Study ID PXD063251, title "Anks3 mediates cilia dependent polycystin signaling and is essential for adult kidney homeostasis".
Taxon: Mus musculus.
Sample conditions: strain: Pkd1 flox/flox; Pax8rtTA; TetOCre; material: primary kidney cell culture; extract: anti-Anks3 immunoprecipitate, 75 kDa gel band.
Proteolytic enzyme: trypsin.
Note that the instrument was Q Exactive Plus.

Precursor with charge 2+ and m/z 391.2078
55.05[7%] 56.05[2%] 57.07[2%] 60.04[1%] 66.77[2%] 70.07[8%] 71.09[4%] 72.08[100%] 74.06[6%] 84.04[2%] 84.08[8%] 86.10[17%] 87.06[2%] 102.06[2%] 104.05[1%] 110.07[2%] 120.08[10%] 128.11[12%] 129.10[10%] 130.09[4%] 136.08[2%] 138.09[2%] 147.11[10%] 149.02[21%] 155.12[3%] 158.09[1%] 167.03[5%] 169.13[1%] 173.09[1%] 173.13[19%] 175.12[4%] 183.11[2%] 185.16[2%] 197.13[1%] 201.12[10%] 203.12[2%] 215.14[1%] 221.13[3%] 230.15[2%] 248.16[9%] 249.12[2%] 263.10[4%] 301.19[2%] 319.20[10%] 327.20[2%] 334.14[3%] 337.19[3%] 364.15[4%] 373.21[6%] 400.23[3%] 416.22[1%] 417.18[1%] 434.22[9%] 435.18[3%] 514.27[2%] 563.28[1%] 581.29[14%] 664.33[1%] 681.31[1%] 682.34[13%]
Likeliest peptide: VTFDATK
How sure: 0.99
Modifications: none | Formula: C35H56N8O12 | Matched intensity: 66% | Backbone bonds with an ion: 6 of 6 | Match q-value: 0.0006 | Protein match: A-kinase anchoring protein 17A (Akap17a, A0AAA9WW07) | Taxon: Mus musculus | Precursor neutral mass: 780.401 Da | Order taken from the database: none
Peak labels: 72.08 is V immonium, 74.06 is T immonium, 84.08 is K-NH3 immonium, 120.08 is F immonium, 129.10 is y1-H2O, 130.09 is y1-NH3, 147.11 is y1, 173.09 is int(AT), 173.13 is a2, 183.11 is b2-H2O, 201.12 is b2, 221.13 is int(TF-CO), 230.15 is y2-H2O, 248.16 is y2, 249.12 is int(TF), 263.10 is int(FD), 301.19 is y3-H2O, 319.20 is y3, 334.14 is int(FDA), 364.15 is int(TFD), 434.22 is y4, 563.28 is y5-H2O, 581.29 is y5, 664.33 is y6-H2O, 682.34 is y6